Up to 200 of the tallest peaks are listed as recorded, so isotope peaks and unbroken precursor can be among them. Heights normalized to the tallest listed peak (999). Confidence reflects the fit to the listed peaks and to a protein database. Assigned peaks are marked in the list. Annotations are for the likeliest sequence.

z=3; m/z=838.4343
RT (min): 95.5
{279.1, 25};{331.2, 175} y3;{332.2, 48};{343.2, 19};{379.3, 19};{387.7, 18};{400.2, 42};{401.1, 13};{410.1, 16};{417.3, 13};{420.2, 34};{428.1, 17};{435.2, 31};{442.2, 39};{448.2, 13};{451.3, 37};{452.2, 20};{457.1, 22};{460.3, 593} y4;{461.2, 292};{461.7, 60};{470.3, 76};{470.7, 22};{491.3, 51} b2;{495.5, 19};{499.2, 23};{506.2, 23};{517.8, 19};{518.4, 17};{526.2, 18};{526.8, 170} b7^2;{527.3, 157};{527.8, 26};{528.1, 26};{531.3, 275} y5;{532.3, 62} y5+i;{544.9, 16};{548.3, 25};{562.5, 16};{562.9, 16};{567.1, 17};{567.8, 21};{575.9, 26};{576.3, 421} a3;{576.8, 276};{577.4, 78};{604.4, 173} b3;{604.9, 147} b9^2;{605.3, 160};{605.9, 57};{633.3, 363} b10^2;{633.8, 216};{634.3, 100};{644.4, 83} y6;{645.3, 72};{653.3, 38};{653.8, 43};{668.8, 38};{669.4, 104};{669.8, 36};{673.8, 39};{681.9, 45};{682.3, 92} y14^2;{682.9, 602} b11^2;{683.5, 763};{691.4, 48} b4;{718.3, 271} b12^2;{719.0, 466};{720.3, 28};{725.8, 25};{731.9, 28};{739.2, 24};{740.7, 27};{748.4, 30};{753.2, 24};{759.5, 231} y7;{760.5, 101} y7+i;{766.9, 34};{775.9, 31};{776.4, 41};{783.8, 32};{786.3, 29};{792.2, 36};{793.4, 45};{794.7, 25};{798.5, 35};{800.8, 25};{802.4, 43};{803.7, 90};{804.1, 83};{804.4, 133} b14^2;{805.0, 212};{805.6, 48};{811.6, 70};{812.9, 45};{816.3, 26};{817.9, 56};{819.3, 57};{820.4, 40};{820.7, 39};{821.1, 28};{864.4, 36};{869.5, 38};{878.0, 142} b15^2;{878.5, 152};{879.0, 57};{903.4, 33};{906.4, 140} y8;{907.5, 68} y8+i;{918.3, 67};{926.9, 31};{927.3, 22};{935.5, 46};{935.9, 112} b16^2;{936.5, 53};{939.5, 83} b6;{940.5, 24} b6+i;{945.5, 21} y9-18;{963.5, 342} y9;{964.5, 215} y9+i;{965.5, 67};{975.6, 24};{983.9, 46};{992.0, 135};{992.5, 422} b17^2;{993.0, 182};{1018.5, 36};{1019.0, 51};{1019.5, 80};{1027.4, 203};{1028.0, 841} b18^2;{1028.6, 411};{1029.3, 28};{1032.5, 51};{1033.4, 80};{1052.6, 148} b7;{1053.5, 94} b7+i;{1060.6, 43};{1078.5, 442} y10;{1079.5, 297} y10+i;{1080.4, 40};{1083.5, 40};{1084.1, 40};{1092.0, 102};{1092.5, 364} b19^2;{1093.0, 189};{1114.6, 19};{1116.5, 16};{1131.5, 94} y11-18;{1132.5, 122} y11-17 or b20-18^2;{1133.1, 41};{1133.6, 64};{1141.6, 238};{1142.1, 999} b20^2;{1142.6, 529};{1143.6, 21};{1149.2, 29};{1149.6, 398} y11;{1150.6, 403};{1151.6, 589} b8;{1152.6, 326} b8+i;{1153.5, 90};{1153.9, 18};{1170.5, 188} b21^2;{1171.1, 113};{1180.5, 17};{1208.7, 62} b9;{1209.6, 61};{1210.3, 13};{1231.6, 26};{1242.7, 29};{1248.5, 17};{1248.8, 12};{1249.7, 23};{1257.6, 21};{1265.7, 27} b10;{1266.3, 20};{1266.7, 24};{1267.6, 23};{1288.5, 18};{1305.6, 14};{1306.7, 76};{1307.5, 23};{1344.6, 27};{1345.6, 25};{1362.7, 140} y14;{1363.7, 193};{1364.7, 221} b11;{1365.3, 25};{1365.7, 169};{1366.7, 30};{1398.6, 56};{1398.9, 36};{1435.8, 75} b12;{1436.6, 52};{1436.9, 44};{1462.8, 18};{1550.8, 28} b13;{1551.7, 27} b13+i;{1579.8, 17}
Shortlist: {"[+304.2071]-DALSTM[+15.9949]LVGGVADGFDLAEVGR": "99%"}
Modified residues: a TMTpro tag on the N-terminus and oxidation on M6; Molecular formula: C102[13C]7H178N26[15N]2O37S; Calculated mass: 2512.2804 Da; Explained intensity: 52%; Backbone bonds with an ion: 19 of 21; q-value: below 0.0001; From protein: Ferritin-like domain-containing protein (KY5_5275, A0A291QFQ9); Taxon: Streptomyces formicae; Precursor neutral mass: 2512.281 Da; Residues whose order the peaks leave open: D1-A2, T5-M6

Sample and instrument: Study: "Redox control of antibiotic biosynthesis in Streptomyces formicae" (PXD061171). The analysed material came from Streptomyces formicae. The sample: material: whole-cell biomass; medium: SFM agar; time: 5 days growth. Cleaved with trypsin. Mass spectrometer Orbitrap Eclipse, fragmentation CID. Low-resolution MS/MS; allow 0.5 m/z on fragment masses.